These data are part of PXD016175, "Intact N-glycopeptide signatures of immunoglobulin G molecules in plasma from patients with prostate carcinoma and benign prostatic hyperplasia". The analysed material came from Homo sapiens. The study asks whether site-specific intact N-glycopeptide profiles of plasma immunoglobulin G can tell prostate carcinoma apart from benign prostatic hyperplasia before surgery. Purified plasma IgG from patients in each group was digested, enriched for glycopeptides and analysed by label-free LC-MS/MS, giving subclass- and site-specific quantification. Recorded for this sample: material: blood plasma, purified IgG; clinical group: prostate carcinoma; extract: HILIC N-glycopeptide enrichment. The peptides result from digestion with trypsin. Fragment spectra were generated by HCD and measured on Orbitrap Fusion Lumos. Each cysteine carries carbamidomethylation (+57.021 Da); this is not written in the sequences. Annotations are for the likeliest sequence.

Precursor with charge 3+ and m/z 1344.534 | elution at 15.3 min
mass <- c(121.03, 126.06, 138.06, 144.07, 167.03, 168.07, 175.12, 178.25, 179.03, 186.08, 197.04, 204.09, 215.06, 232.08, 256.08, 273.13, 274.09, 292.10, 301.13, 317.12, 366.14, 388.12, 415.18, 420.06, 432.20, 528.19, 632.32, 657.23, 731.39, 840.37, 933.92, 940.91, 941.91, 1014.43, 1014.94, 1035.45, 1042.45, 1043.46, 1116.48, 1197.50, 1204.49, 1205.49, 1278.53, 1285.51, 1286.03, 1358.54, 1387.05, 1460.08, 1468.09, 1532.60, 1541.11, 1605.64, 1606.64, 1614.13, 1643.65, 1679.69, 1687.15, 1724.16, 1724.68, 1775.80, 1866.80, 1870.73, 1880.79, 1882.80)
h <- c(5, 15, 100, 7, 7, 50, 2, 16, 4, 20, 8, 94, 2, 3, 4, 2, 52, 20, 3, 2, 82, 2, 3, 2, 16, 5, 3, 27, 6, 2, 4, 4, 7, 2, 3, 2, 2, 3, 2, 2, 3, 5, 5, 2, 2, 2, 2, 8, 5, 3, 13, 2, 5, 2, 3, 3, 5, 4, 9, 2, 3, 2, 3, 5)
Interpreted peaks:
- HexNAc fragment oxonium, 138.06
- HexNAc fragment oxonium, 144.07
- HexNAc-2H2O oxonium, 168.07
- y1, 175.12
- HexNAc-H2O oxonium, 186.08
- HexNAc oxonium, 204.09
- a2, 273.13
- NeuAc-H2O oxonium, 274.09
- NeuAc oxonium, 292.10
- b2, 301.13
- HexHexNAc oxonium, 366.14
- y3-NH3, 415.18
- y3, 432.20
- Hex2HexNAc oxonium, 528.19
- y5, 632.32
- HexHexNAcNeuAc oxonium, 657.23
- y6, 731.39
- Y1++, 933.92
- b9-H2O, 1014.43
- Y5++, 1278.53
Leading candidate: HYTNSSQDVTVPCR, glycosylated (about 2368 Da of glycan, composition uncertain)
Confidence in the match: 90%
Not ruled out: none